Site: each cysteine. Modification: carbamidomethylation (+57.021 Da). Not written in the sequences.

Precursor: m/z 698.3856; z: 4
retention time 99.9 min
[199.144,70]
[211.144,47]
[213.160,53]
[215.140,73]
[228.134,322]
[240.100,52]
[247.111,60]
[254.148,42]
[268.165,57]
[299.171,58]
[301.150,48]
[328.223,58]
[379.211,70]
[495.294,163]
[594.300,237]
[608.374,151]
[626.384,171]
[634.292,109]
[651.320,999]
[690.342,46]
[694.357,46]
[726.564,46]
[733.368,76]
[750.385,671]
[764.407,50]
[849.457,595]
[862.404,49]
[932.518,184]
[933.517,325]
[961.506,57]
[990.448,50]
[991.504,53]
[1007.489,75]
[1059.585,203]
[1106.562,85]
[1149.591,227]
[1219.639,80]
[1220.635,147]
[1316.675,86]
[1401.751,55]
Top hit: GAVATLLVQQGTLHVQDPIVVGNTFGR
Confidence: fairly confident
Formula: C124H204N36O37
Backbone bonds with an ion: 10 of 26
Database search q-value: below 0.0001
Protein: Translation initiation factor IF-2 (infB, Q8DVP9)
Position in protein: 608-634
Taxon: Streptococcus mutans
Stretches of unproven order: G1-V3, T5-L7, V8-H14, V15-D17, P18-I19, N23-T24, F25-R27
Labelled peaks: int(VV) (199.144), int(PI) (211.144), int(LV) (213.160), int(TL) (215.140), b3 (228.134), b4 (299.171), int(TLL) (328.223), y3 (379.211), b6-H2O (495.294), y5 (594.300), b7-H2O (608.374), b7 (626.384), y6-NH3 (634.292), y6 (651.320), y7-NH3 (733.368), y7 (750.385), y8 (849.457), y10 (1059.585), y13 (1401.751)

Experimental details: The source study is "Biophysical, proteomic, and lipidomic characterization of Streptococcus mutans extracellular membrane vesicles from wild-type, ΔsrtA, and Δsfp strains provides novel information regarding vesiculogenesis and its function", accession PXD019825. Species: Streptococcus mutans serotype C. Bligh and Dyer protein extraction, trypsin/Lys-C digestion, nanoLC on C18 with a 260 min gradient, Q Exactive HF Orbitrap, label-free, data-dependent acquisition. Recorded for this sample: material: cytoplasmic membrane; medium: Terleckyj defined medium; genotype: sfp deletion. Proteins were cut into peptides with trypsin. Mass spectrometer used: Q Exactive HF.